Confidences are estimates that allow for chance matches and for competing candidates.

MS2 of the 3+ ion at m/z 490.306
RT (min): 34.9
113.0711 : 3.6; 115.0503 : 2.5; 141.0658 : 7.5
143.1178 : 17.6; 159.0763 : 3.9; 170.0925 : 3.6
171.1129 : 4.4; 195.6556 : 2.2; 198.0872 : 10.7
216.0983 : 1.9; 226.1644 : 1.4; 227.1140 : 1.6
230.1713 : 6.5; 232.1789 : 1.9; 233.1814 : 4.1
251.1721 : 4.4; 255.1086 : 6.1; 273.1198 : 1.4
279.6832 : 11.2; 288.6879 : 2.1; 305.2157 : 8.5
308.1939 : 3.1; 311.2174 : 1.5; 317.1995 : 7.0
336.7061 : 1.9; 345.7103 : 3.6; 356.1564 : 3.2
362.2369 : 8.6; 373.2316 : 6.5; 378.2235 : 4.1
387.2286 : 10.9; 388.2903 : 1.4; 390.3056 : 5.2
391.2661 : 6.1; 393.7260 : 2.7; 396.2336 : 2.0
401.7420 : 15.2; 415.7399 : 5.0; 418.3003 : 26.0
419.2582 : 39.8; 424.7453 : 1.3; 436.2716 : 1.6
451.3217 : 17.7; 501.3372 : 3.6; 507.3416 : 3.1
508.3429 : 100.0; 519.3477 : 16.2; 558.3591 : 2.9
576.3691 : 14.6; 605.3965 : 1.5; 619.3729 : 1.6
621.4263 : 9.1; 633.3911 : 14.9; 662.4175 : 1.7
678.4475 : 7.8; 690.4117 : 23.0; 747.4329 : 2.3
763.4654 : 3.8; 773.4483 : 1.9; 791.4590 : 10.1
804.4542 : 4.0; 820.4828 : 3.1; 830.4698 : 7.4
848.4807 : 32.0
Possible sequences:
1. (tmtpro)-ITGGGTGLGK(tmtpro): 0.99
Mods: a TMTpro tag on the N-terminus and a TMTpro tag on K10 | Explained intensity: 67% | Organism: Homo sapiens | Stretches of unproven order: none
Labelled peaks: 115.05 -> internal-GG | 141.07 -> internal-TG-H2O | 143.12 -> internal-GL-CO | 159.08 -> internal-TG | 171.11 -> internal-GL | 198.09 -> internal-TGG-H2O | 216.10 -> internal-TGG | 226.16 -> y1(2+) | 273.12 -> internal-TGGG | 305.22 -> intact tag | 311.22 -> y3(2+) | 390.31 -> a1 | 418.30 -> b1 | 451.32 -> y1 | 501.34 -> b2-H2O | 508.34 -> y2 | 519.35 -> b2 | 558.36 -> b3-H2O | 576.37 -> b3 | 605.40 -> a4 | 621.43 -> y3 | 633.39 -> b4 | 662.42 -> a5 | 678.45 -> y4 | 690.41 -> b5 | 763.47 -> a6 | 773.45 -> b6-H2O | 791.46 -> b6 | 820.48 -> a7 | 830.47 -> b7-H2O | 848.48 -> b7

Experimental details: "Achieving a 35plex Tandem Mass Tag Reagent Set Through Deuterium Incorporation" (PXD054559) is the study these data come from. Origin (species): Homo sapiens. Recorded for this sample: material: cells. Proteins were proteolysed with trypsin. MS2 fragmentation method: HCD.